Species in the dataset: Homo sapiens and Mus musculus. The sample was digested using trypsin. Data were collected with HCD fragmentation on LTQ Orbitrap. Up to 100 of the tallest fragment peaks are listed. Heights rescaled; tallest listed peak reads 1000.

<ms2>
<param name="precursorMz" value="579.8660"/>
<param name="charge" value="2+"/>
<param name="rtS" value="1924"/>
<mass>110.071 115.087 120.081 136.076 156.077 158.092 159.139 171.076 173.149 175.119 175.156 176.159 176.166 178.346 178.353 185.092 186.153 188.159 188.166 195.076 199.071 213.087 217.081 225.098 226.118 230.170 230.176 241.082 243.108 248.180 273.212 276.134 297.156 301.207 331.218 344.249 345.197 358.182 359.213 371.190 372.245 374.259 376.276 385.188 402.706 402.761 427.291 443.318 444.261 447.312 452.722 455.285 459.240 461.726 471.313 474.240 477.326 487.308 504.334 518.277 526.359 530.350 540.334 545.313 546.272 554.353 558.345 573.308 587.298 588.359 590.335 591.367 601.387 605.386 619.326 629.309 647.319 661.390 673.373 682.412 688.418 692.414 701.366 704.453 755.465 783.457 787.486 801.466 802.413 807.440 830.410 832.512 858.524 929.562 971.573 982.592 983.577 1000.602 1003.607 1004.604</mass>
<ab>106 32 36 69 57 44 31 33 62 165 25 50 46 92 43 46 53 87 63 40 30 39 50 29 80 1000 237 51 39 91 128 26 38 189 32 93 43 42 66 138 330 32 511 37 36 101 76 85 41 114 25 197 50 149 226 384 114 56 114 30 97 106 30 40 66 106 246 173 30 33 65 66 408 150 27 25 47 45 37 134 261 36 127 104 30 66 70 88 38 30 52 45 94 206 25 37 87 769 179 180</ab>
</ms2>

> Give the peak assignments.
whole tag at 230.17, a1 at 273.21, b1 at 301.21, a2 at 344.25, b2 at 372.25, y1 at 376.28, a3 at 443.32, b3 at 471.31, y2-NH3 at 487.31, y2 at 504.33, a4 at 530.35, b4-H2O at 540.33, b4 at 558.35, y3 at 601.39, y4 at 688.42, a6 at 755.47, b6 at 783.46, y5 at 787.49, y6 at 858.52

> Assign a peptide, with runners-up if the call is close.
(tmt)-AAVSPQK(tmt)
Confidence in the match: very strong, 98%

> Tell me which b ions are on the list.
b1, b2, b3, b4 and b6.

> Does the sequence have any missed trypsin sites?
Count: 0.

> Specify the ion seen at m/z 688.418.
The peak at m/z 688.418 belongs to y4, i.e. the last 4 residues (SPQK), charge 1+.

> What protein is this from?
Breast cancer metastasis-suppressor 1 (BRMS1, Q9HCU9, Homo sapiens), residues 234 to 240 (shared; other genes: 2).